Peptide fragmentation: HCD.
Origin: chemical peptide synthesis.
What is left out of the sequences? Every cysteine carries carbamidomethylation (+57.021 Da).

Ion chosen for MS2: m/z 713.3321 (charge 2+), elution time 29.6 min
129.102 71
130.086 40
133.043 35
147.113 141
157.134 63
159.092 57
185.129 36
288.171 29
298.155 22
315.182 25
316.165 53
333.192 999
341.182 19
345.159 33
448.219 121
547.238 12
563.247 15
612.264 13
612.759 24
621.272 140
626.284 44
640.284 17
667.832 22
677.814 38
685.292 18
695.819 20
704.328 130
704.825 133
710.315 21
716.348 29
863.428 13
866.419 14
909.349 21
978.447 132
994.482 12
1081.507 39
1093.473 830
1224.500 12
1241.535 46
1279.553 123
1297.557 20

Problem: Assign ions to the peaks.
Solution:
y1 147.113
y2 333.192
y3 448.219
y4 563.247
y5 710.315
y6 866.419
y7 994.482
y8 1081.507
y9 1241.535
y9^2 621.272
y10^2 677.814
b2 185.129
b3 345.159
b6 716.348
b7 863.428
b8 978.447
b9 1093.473
b9^2 547.238
b10 1279.553
b10^2 640.284
y1-18 129.102
y1-17 130.086
y2-18 315.182
y2-17 316.165
y9-17 1224.500
y9-18^2 612.264
y9-17^2 612.759
a2 157.134
p-18^2 704.328
p-17^2 704.825
imm. C(cam) 133.043
imm. W 159.092

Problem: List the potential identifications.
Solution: ALCSQRFDDWK (confidence 99%)

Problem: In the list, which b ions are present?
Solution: b2, b3, b6, b7, b8, b9 and b10.

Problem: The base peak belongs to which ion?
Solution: The identity of the m/z 333.192 peak is y2: the last 2 residues (WK), charge 1+.

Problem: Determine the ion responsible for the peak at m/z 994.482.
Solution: Peak m/z 994.482 -> y7: the last 7 residues (QRFDDWK), charge 1+.